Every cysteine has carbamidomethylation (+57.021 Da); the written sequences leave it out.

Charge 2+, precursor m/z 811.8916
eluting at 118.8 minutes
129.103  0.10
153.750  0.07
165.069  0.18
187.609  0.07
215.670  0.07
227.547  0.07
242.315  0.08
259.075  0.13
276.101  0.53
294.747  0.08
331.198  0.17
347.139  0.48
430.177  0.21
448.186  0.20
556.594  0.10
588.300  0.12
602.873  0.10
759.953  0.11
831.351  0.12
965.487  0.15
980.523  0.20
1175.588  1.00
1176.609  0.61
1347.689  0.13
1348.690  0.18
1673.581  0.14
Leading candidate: M(ox)QATPLDYVQEPSK
Assignment confidence: good
Chemical formula: C70H111N17O25S | Mass error: +1.8 ppm | Share of listed intensity explained: 60% | Backbone bonds with an ion: 5 of 13 | From protein: NADH-quinone oxidoreductase subunit I (nuoI, O25858) | Position in protein: 187-200 | Protein's organism: Helicobacter pylori | Observed mass: 1621.769 Da | Order not shown by the fragments: M1-Q2, P5-V9, Q10-E11, P12-K14
Annotation: y(3) = 331.20; y(5) = 588.30; y(10) = 1175.59; y(12) = 1347.69; b(2) = 276.10; b(3) = 347.14; b(4) = 448.19; y(1)-H2O = 129.10; b(2)-NH3 = 259.08; b(4)-H2O = 430.18; y(12) M+1 = 1348.69

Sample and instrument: Sample details: organism: Helicobacter pylori. Cleaved with trypsin.